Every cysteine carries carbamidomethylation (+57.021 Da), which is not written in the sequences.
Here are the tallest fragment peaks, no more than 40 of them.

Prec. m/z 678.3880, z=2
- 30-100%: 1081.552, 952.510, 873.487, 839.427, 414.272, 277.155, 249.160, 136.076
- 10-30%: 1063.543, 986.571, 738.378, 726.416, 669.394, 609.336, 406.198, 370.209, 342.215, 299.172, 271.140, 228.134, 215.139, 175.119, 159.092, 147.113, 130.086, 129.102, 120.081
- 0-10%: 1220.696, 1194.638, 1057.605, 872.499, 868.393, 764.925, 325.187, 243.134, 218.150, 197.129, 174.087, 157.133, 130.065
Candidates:
1. AGVAAIFGPGTPVAK (near certain, 99%)
Modified residues: none; Molecular formula: C63H102N16O17; Calculated mass: 1354.7609 Da; Error: +0.4 ppm; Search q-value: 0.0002; Precursor neutral mass: 1354.761 Da; Order not shown by the fragments: A1-V3, P9-T11, P12-V13
Ions assigned: y1 = 147.11, y2 = 218.15, y4 = 414.27, y7 = 669.39, y8 = 726.42, y9 = 873.49, y10 = 986.57, y11 = 1057.61, b3 = 228.13, b4 = 299.17, b5 = 370.21, y1-H2O = 129.10, y1-NH3 = 130.09, a5 = 342.22, imm. F = 120.08

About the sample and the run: Proteolysis was carried out with trypsin. Note that the data were acquired on Q Exactive HF with HCD fragmentation.